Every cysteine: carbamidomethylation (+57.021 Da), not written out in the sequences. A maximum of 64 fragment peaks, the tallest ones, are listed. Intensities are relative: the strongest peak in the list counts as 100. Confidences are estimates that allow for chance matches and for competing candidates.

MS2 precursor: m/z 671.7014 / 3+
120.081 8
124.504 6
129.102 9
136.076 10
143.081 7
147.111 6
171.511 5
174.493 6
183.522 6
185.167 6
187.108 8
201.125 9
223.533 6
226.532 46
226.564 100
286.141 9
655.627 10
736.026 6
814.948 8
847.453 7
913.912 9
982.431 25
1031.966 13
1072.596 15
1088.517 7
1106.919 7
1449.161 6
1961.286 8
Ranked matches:
  AALEALGSDIPKPEFVDLK, 0.90
Molecular formula: C92H149N21O29
Bond coverage: 5 of 18
Source protein: Isopropylmalate dehydrogenase-like domain-containing protein (FOMPIDRAFT_1022714, S8EHT9)
Stretches of unproven order: L3-E4, A5-I10, P11-K12, P13-L18
Interpreted peaks:
y1 147.111
y7 847.453
y9 1072.596
y15^2+ 814.948
b2 143.081
y1-18 129.102
F immonium 120.081

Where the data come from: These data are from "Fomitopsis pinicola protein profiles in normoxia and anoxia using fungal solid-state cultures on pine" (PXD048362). The sample analysed here came from Fomitopsis pinicola. Enzyme: trypsin. Instrument: Orbitrap Exploris 480.